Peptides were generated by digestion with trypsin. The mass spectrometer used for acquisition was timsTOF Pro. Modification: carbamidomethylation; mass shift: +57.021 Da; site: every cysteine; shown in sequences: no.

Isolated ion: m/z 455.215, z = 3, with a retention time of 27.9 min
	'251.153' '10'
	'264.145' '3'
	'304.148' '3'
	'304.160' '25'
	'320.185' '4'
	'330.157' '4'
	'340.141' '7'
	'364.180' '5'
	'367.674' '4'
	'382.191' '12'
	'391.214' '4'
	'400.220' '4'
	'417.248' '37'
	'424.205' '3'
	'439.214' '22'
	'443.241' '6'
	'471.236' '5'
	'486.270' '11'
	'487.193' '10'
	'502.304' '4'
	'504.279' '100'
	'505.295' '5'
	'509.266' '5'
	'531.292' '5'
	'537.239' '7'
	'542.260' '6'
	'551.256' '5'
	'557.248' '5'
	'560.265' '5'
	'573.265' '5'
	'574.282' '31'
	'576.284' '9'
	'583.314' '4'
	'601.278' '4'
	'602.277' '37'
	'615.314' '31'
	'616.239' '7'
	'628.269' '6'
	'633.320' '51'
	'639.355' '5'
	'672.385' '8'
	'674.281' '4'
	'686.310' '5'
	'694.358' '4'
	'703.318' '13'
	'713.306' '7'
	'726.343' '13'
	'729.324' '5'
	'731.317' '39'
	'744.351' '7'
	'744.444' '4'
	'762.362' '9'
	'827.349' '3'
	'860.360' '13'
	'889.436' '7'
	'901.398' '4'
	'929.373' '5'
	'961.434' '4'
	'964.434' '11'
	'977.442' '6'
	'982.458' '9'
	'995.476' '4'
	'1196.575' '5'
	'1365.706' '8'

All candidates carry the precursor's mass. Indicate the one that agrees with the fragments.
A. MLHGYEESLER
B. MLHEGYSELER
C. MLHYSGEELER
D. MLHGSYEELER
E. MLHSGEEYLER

MLHGYEESLER, listed as A. Number of matched b and y ions: 12 for A, 7 for B, 5 for C, 6 for D and 5 for E.

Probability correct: 0.99
Annotation: 504.28 = y4+, 633.32 = y5+, 731.32 = b6+, 417.25 = y3+, 602.28 = b5+, 574.28 = a5+, 615.31 = y5-H2O+, 304.16 = y2+, 439.21 = b4+, 860.36 = b7+, 382.19 = b3+, 964.43 = y8-H2O+, 486.27 = y4-H2O+, 251.15 = internal LH, 487.19 = internal HGYE, 762.36 = y6+, 982.46 = y8+, 713.31 = b6-H2O+, 744.35 = y6-H2O+, 560.27 = y9++, 551.26 = y9-H2O++, 471.24 = internal LHGY, 364.18 = b3-H2O+, 929.37 = b8-H2O+, 400.22 = y3-NH3+